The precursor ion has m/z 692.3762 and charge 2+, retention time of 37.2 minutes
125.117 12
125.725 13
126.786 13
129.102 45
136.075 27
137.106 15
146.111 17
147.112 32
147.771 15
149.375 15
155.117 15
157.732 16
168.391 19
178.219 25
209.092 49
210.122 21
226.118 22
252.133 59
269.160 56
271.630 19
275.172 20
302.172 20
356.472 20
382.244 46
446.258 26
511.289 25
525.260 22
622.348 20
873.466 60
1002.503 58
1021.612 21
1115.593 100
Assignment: [+26.0157]-NKLEGLEDALQK (fairly confident, 85%)
Monoisotopic mass: 1382.7405 Da
Intensity explained: 55%
Cleavages seen: 6 of 11
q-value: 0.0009
Order taken from the database: G5-L10
Annotated peaks: y1-H2O at 129.102, y1 at 147.112, b2-NH3 at 252.133, b2 at 269.160, y2 at 275.172, b3 at 382.244, b4 at 511.289, y11^2 at 622.348, y8 at 873.466, y9 at 1002.503, y10 at 1115.593

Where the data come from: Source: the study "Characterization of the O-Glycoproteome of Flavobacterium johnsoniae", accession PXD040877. The sample analysed here came from Flavobacterium johnsoniae UW101. Recorded for this sample: strain: UW101; extract: SDS-PAGE gel bands, trypsin digest. Protein digestion was performed with trypsin. Instrument of acquisition: Orbitrap Fusion Lumos.